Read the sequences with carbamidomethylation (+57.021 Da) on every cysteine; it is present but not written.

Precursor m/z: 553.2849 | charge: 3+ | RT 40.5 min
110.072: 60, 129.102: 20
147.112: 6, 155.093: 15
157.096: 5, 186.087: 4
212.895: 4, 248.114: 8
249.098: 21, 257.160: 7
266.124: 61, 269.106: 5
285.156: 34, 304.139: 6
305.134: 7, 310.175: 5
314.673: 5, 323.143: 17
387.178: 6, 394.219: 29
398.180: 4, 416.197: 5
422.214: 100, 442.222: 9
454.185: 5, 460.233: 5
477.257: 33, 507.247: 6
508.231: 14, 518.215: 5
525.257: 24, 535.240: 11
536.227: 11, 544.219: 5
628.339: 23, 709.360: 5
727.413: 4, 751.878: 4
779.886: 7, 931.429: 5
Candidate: VGSLDNAHHVPGGGNVK, 0.85
Elemental formula: C70H112N24O23 | Precursor mass error: -0.2 ppm | Share of listed intensity explained: 26% | Bond coverage: 5 of 16 | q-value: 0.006 | Taxon: Mus musculus | Order taken from the database: S3-H9, P11-V16
Assignments:
110.072: 60 = Imm-H, 129.102: 20 = a2
147.112: 6 = y1, 155.093: 15 = none
157.096: 5 = b2, 186.087: 4 = none
212.895: 4 = none, 248.114: 8 = none
249.098: 21 = none, 257.160: 7 = none
266.124: 61 = none, 269.106: 5 = none
285.156: 34 = none, 304.139: 6 = none
305.134: 7 = none, 310.175: 5 = none
314.673: 5 = y7++, 323.143: 17 = internal NAH
387.178: 6 = none, 394.219: 29 = none
398.180: 4 = none, 416.197: 5 = none
422.214: 100 = none, 442.222: 9 = none
454.185: 5 = none, 460.233: 5 = none
477.257: 33 = none, 507.247: 6 = b10-NH3++
508.231: 14 = none, 518.215: 5 = none
525.257: 24 = none, 535.240: 11 = none
536.227: 11 = none, 544.219: 5 = none
628.339: 23 = y7, 709.360: 5 = none
727.413: 4 = y8, 751.878: 4 = none
779.886: 7 = y16++, 931.429: 5 = b9

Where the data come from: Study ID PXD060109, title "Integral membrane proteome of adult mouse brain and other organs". The sample derives from Mus musculus. Digestion protease: trypsin.